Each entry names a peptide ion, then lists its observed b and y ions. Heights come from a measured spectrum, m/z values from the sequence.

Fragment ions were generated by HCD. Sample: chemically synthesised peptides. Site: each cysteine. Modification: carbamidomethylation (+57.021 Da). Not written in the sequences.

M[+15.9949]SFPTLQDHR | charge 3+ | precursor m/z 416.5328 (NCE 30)
156.593|3.53 y2^2
175.119|21.18 y1
235.075|15.30 b2
312.178|100.00 y2
334.677|5.88 y5^2
382.143|20.00 b3
385.201|10.59 y6^2
427.205|21.18 y3
433.728|64.70 y7^2
507.262|3.53 y8^2
555.263|54.10 y4
580.244|2.35 b5
668.347|29.42 y5
769.395|32.93 y6
866.448|14.12 y7

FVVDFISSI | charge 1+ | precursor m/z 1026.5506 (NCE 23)
219.134|2.00 y2
247.144|7.00 b2
306.166|5.00 y3
346.213|4.00 b3
419.250|3.00 y4
461.239|21.00 b4
566.318|9.00 y5
608.308|73.00 b5
681.345|10.00 y6
721.392|100.00 b6
780.414|14.00 y7
808.424|33.01 b7
895.456|22.00 b8

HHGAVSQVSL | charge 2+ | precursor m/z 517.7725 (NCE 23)
132.102|9.00 y1
219.134|93.02 y2
275.125|7.00 b2
318.202|12.00 y3
359.175|52.00 b7^2
403.184|3.00 b4
408.709|79.00 b8^2
446.261|2.00 y4
452.225|95.02 b9^2
502.252|16.00 b5
533.293|5.00 y5
589.284|5.00 b6
717.343|72.02 b7
816.411|100.00 b8
903.443|8.00 b9

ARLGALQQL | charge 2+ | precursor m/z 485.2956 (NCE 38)
132.102|21.00 y1
228.146|10.00 b2
235.148|1.00 b5^2
260.160|6.00 y2
291.690|5.00 b6^2
341.230|2.00 b3
398.251|7.00 b4
469.288|100.00 b5
582.372|85.01 b6
710.431|52.00 b7
838.489|8.00 b8

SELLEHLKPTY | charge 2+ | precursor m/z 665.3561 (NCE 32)
182.081|9.00 y1
217.082|97.02 b2
283.129|22.00 y2
330.166|68.99 b3
379.713|7.00 y6^2
380.182|100.00 y3
443.250|12.00 b4
444.235|4.00 y7^2
500.777|10.00 y8^2
508.277|43.99 y4
524.295|6.00 b9^2
557.319|18.99 y9^2
572.293|9.00 b5
574.819|10.00 b10^2
621.361|21.00 y5
621.840|3.00 y10^2
709.352|37.99 b6
758.420|25.00 y6
822.436|39.99 b7
887.462|22.00 y7
950.531|30.00 b8
1000.546|18.01 y8
1113.630|10.00 y9

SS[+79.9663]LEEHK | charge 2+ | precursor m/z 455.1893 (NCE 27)
147.113|100.00 y1
255.038|9.00 b2
271.632|4.00 y4^2
284.172|54.98 y2
328.174|15.00 y5^2
413.214|30.00 y3
542.257|91.99 y4
655.341|39.99 y5

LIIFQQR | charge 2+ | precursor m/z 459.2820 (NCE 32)
175.119|8.00 y1
227.175|26.00 b2
303.178|3.00 y2
340.259|1.00 b3
431.236|14.00 y3
578.305|48.00 y4
691.389|100.00 y5
804.473|10.00 y6

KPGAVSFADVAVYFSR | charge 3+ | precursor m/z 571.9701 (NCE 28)
175.119|3.00 y1
226.155|1.00 b2
262.151|5.00 y2
286.645|4.00 y4^2
336.179|4.00 y5^2
354.214|2.00 b4
371.698|1.00 y6^2
379.713|1.00 b8^2
409.219|26.00 y3
437.227|12.00 b9^2
453.282|3.00 b5
486.761|10.00 b10^2
522.280|7.00 b11^2
540.314|5.00 b6
572.283|100.00 y4
671.351|50.00 y5
687.382|8.00 b7
742.388|50.98 y6
758.420|6.00 b8
841.457|5.00 y7
873.446|50.98 b9
956.484|5.00 y8
972.515|15.00 b10
1043.552|20.00 b11
1142.620|4.00 b12

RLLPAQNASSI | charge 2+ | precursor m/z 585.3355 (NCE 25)
132.102|17.00 y1
219.134|68.02 y2
270.192|5.00 b2
306.166|20.00 y3
340.216|10.00 b6^2
377.203|3.00 y4
383.277|100.00 b3
397.238|50.98 b7^2
432.756|87.01 b8^2
476.272|18.99 b9^2
480.329|3.00 b4
491.246|5.00 y5
519.788|4.00 b10^2
551.366|14.00 b5
619.305|3.00 y6
679.425|33.01 b6
787.394|36.01 y8
793.468|23.00 b7
864.505|48.00 b8
900.479|2.00 y9
951.537|56.01 b9
1038.569|17.00 b10

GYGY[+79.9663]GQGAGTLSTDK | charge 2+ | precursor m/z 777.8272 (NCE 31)
147.113|9.00 y1
221.092|21.00 b2
262.140|15.00 y2
278.114|36.01 b3
363.187|21.00 y3
450.219|52.00 y4
521.143|26.00 b4
563.304|20.00 y5
578.165|6.00 b5
664.351|11.00 y6
667.785|13.00 y13^2
706.223|7.00 b6
721.373|56.98 y7
749.317|8.00 y14^2
763.245|2.00 b7
792.410|25.00 y8
834.282|3.00 b8
849.431|100.00 y9
977.490|11.00 y10
1034.511|68.99 y11
1277.541|10.00 y12
1334.562|21.00 y13

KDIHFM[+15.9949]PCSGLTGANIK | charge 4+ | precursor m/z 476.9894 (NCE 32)
147.113|18.99 y1
244.129|3.00 b2
247.640|1.00 b4^2
251.653|2.00 y5^2
260.197|14.00 y2
295.814|1.00 b7^3
302.177|25.00 y6^2
321.174|5.00 b5^2
357.213|10.00 b3
374.240|15.00 y3
394.692|36.01 b6^2
443.218|17.00 b7^2
445.277|20.00 y4
468.553|2.00 b12^3
494.272|18.99 b4
502.298|100.00 y5
523.233|17.00 b8^2
566.749|6.00 b9^2
595.260|38.99 b10^2
603.346|97.02 y6
641.341|9.00 b5
651.802|6.00 b11^2
716.430|5.00 y7
773.452|2.00 y8
788.376|20.00 b6
1045.459|1.00 b8
1189.513|3.00 b10